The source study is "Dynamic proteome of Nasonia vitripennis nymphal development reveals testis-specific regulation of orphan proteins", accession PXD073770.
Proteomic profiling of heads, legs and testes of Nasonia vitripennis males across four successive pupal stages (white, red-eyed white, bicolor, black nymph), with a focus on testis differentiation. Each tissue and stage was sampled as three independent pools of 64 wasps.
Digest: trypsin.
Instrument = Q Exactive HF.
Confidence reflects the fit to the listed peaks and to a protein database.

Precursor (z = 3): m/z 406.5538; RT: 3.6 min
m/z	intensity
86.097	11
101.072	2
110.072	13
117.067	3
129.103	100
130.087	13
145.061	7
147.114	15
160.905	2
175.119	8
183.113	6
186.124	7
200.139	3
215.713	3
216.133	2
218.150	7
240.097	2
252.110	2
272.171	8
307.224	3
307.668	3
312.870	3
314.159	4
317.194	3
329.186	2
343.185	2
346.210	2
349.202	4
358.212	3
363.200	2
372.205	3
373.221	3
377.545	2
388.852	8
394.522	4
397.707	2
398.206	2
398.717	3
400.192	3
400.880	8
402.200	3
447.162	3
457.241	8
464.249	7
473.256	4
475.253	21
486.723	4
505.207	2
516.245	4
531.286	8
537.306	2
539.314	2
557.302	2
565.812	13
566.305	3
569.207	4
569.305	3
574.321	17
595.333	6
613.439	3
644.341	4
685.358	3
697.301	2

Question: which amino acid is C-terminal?
It is lysine (K).

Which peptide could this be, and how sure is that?
SGKENKVEQAK
Match probability: 99%

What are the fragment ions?
y1-H2O	129.10
y4	475.25
y5	574.32
y1	147.11
y1-NH3	130.09
y10++	565.81
y4-H2O	457.24
precursor-NH3+++	400.88
b2	145.06
y2	218.15
y8-H2O++	464.25
b6-NH3++	314.16
b5	516.25
b6	644.34
y8++	473.26
b4	402.20
a2	117.07
y2-H2O	200.14
b7++	372.21
y9++	537.31
b7-H2O++	363.20
imm Q	101.07
y3	346.21
y3-NH3	329.19
y10+++	377.55